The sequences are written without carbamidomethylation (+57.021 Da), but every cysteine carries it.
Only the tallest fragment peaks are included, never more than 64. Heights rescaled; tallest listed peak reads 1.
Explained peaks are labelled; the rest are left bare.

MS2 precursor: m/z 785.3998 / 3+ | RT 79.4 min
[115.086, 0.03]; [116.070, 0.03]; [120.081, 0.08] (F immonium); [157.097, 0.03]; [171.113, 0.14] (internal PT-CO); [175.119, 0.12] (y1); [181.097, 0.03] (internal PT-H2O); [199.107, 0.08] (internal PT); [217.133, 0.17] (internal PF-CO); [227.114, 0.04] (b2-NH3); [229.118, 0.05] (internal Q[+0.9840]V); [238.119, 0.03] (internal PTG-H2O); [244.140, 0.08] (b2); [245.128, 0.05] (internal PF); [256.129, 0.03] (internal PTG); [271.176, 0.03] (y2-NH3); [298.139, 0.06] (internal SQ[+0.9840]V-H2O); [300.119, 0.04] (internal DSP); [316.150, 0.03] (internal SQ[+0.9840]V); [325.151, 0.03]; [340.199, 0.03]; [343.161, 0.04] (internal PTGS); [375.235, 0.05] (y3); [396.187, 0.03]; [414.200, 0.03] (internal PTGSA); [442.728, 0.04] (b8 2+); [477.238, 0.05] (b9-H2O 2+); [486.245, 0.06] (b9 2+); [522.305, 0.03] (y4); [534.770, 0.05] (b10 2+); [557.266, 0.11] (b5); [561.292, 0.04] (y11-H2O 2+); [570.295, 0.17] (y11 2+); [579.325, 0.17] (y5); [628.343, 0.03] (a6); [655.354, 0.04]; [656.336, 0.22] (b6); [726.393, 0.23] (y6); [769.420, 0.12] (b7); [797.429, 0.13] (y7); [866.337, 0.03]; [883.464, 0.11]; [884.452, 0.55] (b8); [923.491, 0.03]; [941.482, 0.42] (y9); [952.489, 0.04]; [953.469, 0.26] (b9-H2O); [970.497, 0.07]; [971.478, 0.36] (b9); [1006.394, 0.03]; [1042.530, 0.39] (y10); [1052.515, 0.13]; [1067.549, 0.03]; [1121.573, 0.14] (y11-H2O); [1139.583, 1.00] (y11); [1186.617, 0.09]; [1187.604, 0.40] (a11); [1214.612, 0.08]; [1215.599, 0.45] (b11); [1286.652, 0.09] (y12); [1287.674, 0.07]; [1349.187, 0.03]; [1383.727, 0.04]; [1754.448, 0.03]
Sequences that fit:
#1 SRPSQ[+0.9840]VLDSPFPTGSAFGFSLR [0.98]
Modified residues: deamidation on Q5
Mass error: +3.1 ppm
Explained intensity: 87%
Cleavages seen: 16 of 21
Protein: Integrin alpha-IIb (ITGA2B, P08514)
Protein positions: 432-453
Species: Homo sapiens

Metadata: The analysed material came from Homo sapiens. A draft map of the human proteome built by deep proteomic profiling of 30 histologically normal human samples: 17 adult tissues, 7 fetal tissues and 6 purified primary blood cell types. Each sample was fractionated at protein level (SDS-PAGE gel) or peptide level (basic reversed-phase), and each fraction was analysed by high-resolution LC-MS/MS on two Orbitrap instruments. Experimental condition: clinical group: histologically normal; time: adult; material: platelets; extract: SDS-PAGE gel protein fractionation; method: gel fractionation, LTQ Orbitrap Elite; fraction: 10. Peptides were produced with trypsin as the protease. Frag. method: HCD.